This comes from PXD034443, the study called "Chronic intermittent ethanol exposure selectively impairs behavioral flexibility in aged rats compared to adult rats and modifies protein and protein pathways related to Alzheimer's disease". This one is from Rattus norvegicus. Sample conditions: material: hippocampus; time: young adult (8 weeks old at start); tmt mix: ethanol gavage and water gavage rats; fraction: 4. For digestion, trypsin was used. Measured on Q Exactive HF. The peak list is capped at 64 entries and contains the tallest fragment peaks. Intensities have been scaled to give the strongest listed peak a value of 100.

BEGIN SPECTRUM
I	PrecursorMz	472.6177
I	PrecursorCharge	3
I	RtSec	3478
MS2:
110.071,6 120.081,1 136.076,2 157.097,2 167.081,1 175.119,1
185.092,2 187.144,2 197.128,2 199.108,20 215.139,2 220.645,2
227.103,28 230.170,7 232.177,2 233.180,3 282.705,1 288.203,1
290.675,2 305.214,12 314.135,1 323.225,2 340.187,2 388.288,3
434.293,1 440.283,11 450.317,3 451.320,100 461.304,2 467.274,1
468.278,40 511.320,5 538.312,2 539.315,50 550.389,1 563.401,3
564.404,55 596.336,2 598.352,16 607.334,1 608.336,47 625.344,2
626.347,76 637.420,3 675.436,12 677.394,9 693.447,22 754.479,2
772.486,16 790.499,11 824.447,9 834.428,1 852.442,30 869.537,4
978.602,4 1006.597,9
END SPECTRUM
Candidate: (tmtpro)-SFSPELK(tmtpro)
P(correct): 75%
Measured neutral mass: 1414.831 Da
Fragment matches:
120.081 imm F
157.097 internal SP-CO
167.081 internal SP-H2O
185.092 internal SP
199.108 internal PE-CO
227.103 internal PE
282.705 y2^2+
305.214 tag ion
314.135 internal SPE
340.187 internal PEL
434.293 y1-NH3
451.320 y1
511.320 a2
539.315 b2
564.404 y2
598.352 a3
608.336 b3-H2O
626.347 b3
675.436 y3-H2O
693.447 y3
772.486 y4-H2O
790.499 y4
824.447 a5
834.428 b5-H2O
852.442 b5
1006.597 y6-H2O